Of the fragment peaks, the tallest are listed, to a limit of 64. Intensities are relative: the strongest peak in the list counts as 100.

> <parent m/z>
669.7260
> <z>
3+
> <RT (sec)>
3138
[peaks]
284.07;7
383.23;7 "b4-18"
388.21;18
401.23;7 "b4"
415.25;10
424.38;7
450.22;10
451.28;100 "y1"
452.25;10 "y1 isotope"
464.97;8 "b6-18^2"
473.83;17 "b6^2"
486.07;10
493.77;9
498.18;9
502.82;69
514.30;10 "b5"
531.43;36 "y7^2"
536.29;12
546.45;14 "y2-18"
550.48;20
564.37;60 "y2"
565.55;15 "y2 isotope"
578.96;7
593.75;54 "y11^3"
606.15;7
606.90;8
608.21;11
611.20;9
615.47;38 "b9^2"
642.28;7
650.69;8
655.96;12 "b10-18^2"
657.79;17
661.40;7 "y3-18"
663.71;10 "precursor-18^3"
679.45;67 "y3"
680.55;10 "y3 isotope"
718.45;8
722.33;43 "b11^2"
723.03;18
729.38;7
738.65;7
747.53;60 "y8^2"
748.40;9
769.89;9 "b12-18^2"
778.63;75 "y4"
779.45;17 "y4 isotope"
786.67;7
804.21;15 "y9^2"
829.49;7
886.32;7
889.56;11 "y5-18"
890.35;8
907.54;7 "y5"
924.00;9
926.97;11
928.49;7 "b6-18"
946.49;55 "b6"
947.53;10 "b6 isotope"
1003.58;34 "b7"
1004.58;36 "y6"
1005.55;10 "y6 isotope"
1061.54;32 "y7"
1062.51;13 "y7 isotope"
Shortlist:
  VEGDLK(+304.21)GPEVDIK(+304.21) - 50%
  VEGDLK(+304.21)GPEVDLK(+304.21) - 50%
Observed mass: 2006.156 Da

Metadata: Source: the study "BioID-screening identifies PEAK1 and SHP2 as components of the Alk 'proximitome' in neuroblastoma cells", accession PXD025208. The sample under study is from Homo sapiens. Conditions of this sample: strain: neuroblastoma cell line expressing inducible ALK-BirA*; material: cells; extract: streptavidin pull-down of biotinylated proteins. For digestion, trypsin was used. How were the spectra acquired? On Orbitrap Fusion Lumos, using CID. Fragment tolerance: 0.5 m/z.